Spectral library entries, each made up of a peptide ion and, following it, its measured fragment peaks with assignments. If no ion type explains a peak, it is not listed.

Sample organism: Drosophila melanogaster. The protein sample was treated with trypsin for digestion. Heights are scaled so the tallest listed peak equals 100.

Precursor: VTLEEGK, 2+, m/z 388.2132
[
{129.10, 98.6} (y1-H2O)
{130.09, 44.6} (y1-NH3)
{147.11, 88.3} (y1)
{173.13, 69.5} (a2)
{183.11, 39.9} (b2-H2O)
{186.12, 26.9} (y2-H2O)
{201.12, 59.9} (b2)
{204.14, 100.0} (y2)
{315.17, 69.2} (y3-H2O)
{333.18, 54.7} (y3)
{444.21, 46.2} (y4-H2O)
{462.22, 37.9} (y4)
{575.31, 62.5} (y5)
{676.36, 47.3} (y6)
]
Estimated confidence: very high, 99%

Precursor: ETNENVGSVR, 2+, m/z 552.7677
[
{175.12, 100.0} (y1)
{274.19, 11.3} (y2)
{361.22, 16.8} (y3)
{418.24, 66.7} (y4)
{517.30, 17.4} (y5)
{544.25, 26.5} (precursor-NH3++)
{631.36, 37.1} (y6)
{760.40, 19.1} (y7)
{874.44, 22.4} (y8)
]
Estimated confidence: very high, 99%